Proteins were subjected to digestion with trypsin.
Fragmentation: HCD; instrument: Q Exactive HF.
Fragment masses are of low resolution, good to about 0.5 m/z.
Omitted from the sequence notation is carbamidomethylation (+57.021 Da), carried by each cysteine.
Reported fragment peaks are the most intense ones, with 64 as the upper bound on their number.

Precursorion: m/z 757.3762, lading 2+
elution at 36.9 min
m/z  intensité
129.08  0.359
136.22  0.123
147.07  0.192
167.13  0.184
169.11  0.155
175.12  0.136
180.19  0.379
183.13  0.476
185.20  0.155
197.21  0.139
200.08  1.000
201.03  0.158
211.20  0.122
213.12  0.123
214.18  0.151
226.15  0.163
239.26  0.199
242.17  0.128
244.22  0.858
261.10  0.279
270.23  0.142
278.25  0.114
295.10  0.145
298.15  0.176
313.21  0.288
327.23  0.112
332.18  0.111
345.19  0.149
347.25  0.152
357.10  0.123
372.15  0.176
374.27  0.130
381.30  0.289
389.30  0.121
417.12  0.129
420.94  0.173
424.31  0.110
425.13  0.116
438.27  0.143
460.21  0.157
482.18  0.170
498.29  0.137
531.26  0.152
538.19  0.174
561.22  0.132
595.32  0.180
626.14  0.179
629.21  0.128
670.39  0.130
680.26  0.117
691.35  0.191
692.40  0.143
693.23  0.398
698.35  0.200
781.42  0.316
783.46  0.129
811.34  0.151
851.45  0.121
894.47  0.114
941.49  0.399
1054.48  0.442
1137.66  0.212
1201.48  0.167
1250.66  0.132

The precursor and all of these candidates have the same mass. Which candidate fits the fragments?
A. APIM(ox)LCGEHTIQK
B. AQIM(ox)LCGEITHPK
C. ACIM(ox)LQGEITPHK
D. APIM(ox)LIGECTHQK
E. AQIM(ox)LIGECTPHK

B fits best. Ion types: b and y; matched: 3 for A, 12 for B, 6 for C, 2 for D and 9 for E.

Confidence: 99%
Fragment matches:
- b2, 200.08
- y2, 244.22
- b2-NH3, 183.13
- y9, 1054.48
- y8, 941.49
- y1-H2O, 129.08
- y7, 781.42
- y3, 381.30
- b3, 313.21
- y1, 147.07
- y5, 595.32
- y4, 482.18
- y10, 1201.48
- y2-H2O, 226.15
- b4, 460.21
- b3-H2O, 295.10